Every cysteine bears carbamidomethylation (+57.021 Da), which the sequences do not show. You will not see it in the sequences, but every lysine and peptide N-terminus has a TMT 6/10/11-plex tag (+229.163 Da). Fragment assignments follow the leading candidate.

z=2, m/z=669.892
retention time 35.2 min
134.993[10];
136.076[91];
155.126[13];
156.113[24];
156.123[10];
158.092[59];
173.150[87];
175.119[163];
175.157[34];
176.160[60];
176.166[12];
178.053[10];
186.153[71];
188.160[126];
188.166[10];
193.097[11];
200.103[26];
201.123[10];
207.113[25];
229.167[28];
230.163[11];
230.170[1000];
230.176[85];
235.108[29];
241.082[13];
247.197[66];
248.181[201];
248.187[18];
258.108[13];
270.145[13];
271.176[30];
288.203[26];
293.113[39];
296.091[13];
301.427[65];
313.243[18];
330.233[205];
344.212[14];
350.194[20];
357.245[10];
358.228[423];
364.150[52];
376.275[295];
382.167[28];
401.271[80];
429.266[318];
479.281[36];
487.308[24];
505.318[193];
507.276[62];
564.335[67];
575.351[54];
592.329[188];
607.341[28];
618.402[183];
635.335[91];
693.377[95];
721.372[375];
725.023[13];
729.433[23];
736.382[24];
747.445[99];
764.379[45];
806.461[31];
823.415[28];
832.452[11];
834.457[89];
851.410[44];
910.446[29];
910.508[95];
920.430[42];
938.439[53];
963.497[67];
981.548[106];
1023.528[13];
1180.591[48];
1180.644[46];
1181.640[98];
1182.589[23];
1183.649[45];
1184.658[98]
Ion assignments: y1 = 376.28; y2 = 505.32; y3 = 618.40; y4 = 747.45; y5 = 910.51; y6 = 981.55; b1 = 358.23; b2 = 429.27; b3 = 592.33; b4 = 721.37; b5 = 834.46; b6 = 963.50; y2-H2O = 487.31; y4-H2O = 729.43; a1 = 330.23; a2 = 401.27; a3 = 564.34; a4 = 693.38; a5 = 806.46; int AY-CO = 207.11; int AY = 235.11; int YE = 293.11; int AYE = 364.15; Imm-Y = 136.08; tag ion = 230.17
Putative IDs:
- QAYEIEK 90%
PTMs: only the fixed ones | Formula: C55[13C]8H101N11[15N]2O18 | Cleavages seen: 6 of 6 | Taxon: Mus musculus | Precursor neutral mass: 1337.769 Da | Order not fixed by the main ion series: none
Probably mixed in: GGYQESSLLR/2 at m/z 669.86, with y1 = 175.12; y2 = 288.20; b2 = 344.21; b3 = 507.28; y5 = 575.35; b4 = 635.34; b5 = 764.38; y7 = 832.45; b6 = 851.41; b7 = 938.44

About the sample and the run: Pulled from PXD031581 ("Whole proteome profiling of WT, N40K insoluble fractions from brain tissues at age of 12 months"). Species of origin: Mus musculus. Recorded for this sample: run type: fraction series; material: hippocampus; time: 12 months of age; extract: RIPA-insoluble fraction (8 M urea, 2% SDS); tmt mix: wild type and N40K transgenic; fraction: 36. The proteins had been digested by trypsin. The spectra come from Q Exactive HF, and fragmentation was by HCD.